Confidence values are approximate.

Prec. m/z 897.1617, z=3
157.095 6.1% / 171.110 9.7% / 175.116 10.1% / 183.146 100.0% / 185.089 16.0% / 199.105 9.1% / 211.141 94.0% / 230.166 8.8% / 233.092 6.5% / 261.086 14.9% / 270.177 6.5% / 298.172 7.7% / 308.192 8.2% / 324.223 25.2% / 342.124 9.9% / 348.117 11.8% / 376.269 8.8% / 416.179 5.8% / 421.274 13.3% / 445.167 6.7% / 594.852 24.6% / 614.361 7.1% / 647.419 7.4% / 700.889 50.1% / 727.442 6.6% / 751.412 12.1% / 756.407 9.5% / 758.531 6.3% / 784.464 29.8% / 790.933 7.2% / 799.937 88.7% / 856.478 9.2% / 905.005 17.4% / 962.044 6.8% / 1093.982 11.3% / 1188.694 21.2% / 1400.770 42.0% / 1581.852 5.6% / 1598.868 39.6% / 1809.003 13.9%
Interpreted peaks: 175.12: y1 +R | 758.53: y4 +K(+229.16)LI | 1188.69: y8 | 594.85: y8^2 | 1400.77: y10 +PD | 700.89: y10^2 | 751.41: y11^2 +T | 1598.87: y12 +P | 799.94: y12^2 | 856.48: y13^2 +L | 1809.00: y14 +P | 905.01: y14^2 | 261.09: b2 +ME | 348.12: b3 +S | 445.17: b4 +P | 1581.85: y12-17 | 790.93: y12-18^2 | 233.09: a2 | 157.10: internal SP-28 | 171.11: internal PT-28 | 183.15: internal PI-28 | 185.09: internal SP | 199.11: internal PT | 211.14: internal PI | 298.17: internal SPI | 308.19: internal PIP | 324.22: internal IPI | 421.27: internal PIPI | 230.17: intact tag
Putative IDs:
* MESPIPILPLPTPDAETEK(+229.16)LIR (prob. 99%)
Chemical formula: C119[13C]4H206N27[15N]O36S
Calculated mass: 2688.4975 Da
Matched intensity: 86%
Backbone bonds with an ion: 11 of 21
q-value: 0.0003
Precursor neutral mass: 2688.463 Da
Order not fixed by the main ion series: M1-E2, I5-L8, P13-D14, A15-E18, K19-I21

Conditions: Organism: Mus musculus. The proteins had been digested by trypsin. Data were collected with HCD fragmentation on Orbitrap Exploris 240.